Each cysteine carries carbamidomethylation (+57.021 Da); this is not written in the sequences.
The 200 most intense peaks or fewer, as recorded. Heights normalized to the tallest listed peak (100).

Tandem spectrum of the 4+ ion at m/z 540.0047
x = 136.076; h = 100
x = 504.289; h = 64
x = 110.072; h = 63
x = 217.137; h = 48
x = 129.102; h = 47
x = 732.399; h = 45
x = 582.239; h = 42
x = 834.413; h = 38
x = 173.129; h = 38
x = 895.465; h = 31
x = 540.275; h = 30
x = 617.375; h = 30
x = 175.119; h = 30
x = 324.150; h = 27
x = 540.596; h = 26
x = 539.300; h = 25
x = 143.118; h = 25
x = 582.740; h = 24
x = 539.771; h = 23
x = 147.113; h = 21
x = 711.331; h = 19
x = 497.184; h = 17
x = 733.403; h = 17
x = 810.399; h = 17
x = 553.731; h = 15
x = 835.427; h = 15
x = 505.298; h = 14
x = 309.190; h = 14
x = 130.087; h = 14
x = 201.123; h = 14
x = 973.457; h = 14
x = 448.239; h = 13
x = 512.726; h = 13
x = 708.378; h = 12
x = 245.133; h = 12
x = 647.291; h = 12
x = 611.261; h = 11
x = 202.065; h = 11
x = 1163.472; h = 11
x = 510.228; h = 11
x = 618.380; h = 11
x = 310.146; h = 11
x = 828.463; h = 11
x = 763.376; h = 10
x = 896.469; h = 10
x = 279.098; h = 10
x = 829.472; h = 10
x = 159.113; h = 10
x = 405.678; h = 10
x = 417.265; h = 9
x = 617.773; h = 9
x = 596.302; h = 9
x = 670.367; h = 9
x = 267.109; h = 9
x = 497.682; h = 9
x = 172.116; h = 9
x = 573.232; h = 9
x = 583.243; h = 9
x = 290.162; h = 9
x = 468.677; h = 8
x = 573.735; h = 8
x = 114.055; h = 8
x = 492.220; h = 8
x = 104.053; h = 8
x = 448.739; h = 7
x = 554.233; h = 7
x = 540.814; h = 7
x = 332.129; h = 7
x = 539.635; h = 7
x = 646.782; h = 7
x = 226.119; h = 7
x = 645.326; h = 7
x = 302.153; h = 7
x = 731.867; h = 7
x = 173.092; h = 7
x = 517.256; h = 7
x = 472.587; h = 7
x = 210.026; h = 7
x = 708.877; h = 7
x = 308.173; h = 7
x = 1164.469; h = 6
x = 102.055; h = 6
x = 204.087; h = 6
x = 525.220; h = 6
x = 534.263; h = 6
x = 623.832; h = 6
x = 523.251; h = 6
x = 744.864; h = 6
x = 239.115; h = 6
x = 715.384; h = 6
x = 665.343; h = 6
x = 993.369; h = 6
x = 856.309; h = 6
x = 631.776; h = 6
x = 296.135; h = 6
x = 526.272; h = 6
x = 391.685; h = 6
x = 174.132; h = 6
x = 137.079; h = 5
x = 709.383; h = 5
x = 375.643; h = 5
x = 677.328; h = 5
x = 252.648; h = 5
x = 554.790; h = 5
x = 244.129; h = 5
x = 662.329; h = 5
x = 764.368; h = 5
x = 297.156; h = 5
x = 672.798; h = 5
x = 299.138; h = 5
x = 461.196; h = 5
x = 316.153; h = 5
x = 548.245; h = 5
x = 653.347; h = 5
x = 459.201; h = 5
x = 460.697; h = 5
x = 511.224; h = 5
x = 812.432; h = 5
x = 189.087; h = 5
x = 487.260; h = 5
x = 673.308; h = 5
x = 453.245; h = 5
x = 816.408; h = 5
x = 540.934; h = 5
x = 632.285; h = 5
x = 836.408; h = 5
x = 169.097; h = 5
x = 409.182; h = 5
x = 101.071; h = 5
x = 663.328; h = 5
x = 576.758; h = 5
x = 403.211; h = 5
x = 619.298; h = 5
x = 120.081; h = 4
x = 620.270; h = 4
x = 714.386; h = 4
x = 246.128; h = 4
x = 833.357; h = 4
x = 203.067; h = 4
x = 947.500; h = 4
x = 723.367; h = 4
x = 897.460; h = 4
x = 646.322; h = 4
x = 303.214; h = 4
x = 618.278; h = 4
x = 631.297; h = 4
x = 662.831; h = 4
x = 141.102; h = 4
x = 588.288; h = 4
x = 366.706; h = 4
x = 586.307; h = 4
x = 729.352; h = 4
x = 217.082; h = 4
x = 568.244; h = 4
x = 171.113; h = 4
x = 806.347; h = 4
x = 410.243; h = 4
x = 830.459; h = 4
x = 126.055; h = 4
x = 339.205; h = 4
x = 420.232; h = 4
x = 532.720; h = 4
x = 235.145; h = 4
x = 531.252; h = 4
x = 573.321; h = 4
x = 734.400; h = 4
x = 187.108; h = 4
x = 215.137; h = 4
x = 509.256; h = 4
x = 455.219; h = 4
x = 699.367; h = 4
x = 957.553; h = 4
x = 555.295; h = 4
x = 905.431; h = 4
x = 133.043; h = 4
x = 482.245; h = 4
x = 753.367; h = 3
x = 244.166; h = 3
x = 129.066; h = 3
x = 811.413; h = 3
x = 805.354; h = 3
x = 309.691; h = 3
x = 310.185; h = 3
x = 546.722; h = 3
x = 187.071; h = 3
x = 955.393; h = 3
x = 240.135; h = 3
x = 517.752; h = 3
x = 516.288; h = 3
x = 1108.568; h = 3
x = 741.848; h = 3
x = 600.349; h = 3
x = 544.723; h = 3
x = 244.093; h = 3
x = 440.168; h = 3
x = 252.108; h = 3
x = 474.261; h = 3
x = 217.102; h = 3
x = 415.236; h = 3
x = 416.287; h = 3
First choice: GIHGEHSDSEGGVYDISNKR (high)
Mods: none
Precursor mass error: +0.7 ppm
Matched intensity: 43%
Bonds covered: 14 of 19
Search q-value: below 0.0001
From protein: Arginine kinase (DPMN_052597, A0A9D4CLS7)
Peak identities: 136.076 imm(Y), 504.289 y4, 110.072 imm(H), 732.399 y6, 582.239 b12^2, 173.129 int IS-CO, 895.465 y7, 617.375 y5, 175.119 y1, 143.118 a2, 582.740 b12^2 13C, 711.331 y13-H2O^2, 733.403 y6 13C, 553.731 b11^2, 309.190 y5^2, 201.123 int IS, 448.239 y7^2, 1163.472 b12, 618.380 y5 13C, 896.469 y7 13C, 279.098 int YD, 573.232 b12-H2O^2, 583.243 b12^2 13C2, 290.162 b3-H2O, 573.735 b12-H2O^2 13C, 448.739 y7^2 13C, 554.233 b11^2 13C, 308.173 b3, 1164.469 b12 13C, 102.055 imm(E), 525.220 b10^2, 715.384 y6-NH3, 631.776 b13^2, 174.132 int IS-CO 13C, 137.079 imm(Y) 13C, 252.648 y4^2, 554.790 y10^2, 461.196 b9^2 13C, 316.153 b6^2, 460.697 b9^2, 189.087 int SE-CO, 487.260 y4-NH3, 714.386 y6-H2O, 833.357 b8, 203.067 int SD, 303.214 y2, 631.297 b6, 366.706 y6^2, 217.082 int SE, 171.113 b2, 734.400 y6 13C2, 555.295 y10^2 13C, 805.354 a8, 309.691 y5^2 13C, 187.071 int GE, 1108.568 y10, 600.349 y5-NH3, 544.723 b11-H2O^2, 244.093 int EGG
Likely also present: HEAATHYVDAGSAYK, 3+, precursor 540.58. Ions: 147.113 y1, 267.109 b2, 409.182 b4, 510.228 b5, 596.302 y6, 647.291 b6, 810.399 y8, 973.457 y9

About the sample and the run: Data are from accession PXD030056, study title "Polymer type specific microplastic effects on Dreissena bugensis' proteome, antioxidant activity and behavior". Sampled organism(s): Dreissena rostriformis bugensis. The sample: material: digestive gland. Digestion was done with trypsin. The data come from Q Exactive HF-X.